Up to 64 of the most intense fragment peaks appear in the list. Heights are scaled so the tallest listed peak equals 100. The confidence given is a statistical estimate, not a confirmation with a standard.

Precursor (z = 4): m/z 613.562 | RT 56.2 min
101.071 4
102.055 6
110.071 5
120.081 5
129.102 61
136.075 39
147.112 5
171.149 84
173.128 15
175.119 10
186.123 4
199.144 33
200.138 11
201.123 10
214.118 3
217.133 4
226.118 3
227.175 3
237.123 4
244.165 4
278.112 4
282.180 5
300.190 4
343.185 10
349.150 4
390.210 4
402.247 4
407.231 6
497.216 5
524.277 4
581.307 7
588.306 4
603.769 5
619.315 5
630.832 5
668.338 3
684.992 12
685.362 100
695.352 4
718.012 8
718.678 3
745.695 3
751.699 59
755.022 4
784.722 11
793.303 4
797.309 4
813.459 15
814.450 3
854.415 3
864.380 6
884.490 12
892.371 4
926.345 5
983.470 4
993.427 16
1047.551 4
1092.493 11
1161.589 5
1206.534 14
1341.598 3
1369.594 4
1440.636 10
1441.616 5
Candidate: VVTVYRDNDEVNYAKPGENLR
Match confidence: firm, 99%
Modified residues: none | Elemental formula: C106H167N31O36 | Theoretical neutral mass: 2450.2190 Da | Share of listed intensity explained: 70% | Neutral mass: 2450.219 Da
Assigned peaks:
mz,ion
102.055,Imm-E
136.075,Imm-Y
171.149,a2
173.128,int VT-CO
175.119,y1
186.123,int VN-CO
199.144,b2
200.138,int AK
201.123,int VT
214.118,int VN
278.112,int NY
282.180,b3-H2O
300.190,b3
343.185,y6(2+)
349.150,int NYA
402.247,y3
407.231,y7(2+)
524.277,y9(2+)
581.307,y10(2+)
588.306,y5
630.832,y11(2+)
668.338,y6-NH3
684.992,y17(3+)
685.362,y6
695.352,y12(2+)
718.012,y18(3+)
751.699,y19(3+)
784.722,y20(3+)
813.459,y7
884.490,y8
1047.551,y9
1161.589,y10

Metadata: Taxonomy: Marchantia polymorpha. Recorded for this sample: run type: fraction series; material: thallus with rhizoids; pooled conditions: Tak-1, Tak-2, Mpfer-1, Mpmri-1; extract: strong cation exchange fractionation; fraction: SCX fraction 8. The proteins underwent trypsin digestion. Instrument and fragmentation method: Q Exactive Plus, HCD.